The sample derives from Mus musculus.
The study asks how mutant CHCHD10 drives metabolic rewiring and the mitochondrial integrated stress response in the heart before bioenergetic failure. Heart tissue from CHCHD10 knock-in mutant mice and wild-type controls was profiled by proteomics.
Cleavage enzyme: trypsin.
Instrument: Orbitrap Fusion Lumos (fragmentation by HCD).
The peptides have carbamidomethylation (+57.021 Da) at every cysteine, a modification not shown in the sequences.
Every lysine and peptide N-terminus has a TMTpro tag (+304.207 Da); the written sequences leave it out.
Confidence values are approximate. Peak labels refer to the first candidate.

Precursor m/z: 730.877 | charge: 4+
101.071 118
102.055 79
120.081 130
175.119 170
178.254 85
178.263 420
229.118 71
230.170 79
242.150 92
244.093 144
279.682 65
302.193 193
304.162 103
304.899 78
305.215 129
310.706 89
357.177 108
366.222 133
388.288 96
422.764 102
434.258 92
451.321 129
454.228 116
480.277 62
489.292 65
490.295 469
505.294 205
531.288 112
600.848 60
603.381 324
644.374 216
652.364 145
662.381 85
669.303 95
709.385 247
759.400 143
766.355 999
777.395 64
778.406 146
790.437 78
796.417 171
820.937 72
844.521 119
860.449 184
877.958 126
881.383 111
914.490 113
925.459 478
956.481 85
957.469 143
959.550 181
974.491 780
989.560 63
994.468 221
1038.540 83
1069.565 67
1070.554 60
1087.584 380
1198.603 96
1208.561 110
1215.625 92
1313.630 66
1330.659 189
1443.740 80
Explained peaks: 766.355 (y6+) | 925.459 (b6+) | 709.385 (b4+) | 994.468 (y8+) | 505.294 (b2+) | 796.417 (b5+) | 175.119 (y1+) | 778.406 (b5-H2O+) | 652.364 (b3+) | 120.081 (imm. F) | 305.215 (tag ion) | 877.958 (y12++) | 101.071 (imm. Q) | 914.490 (b11++) | 881.383 (y7+) | 1208.561 (y10+) | 304.162 (y2+) | 669.303 (y5+) | 434.258 (b1+) | 662.381 (NKD internal) | 1038.540 (b7+) | 102.055 (imm. E) | 790.437 (QNKD internal) | 820.937 (y11++) | 1069.565 (b14-NH3++)
Possible identities:
1. EAFGSELQNKDVLDPAYMER [high, 90%]
Molecular formula: C116[13C]14H204N28[15N]4O41S | Monoisotopic mass: 2919.4934 Da | Bonds covered: 17 of 19 | Protein's organism: Mus musculus | Stretches of unproven order: A16-M18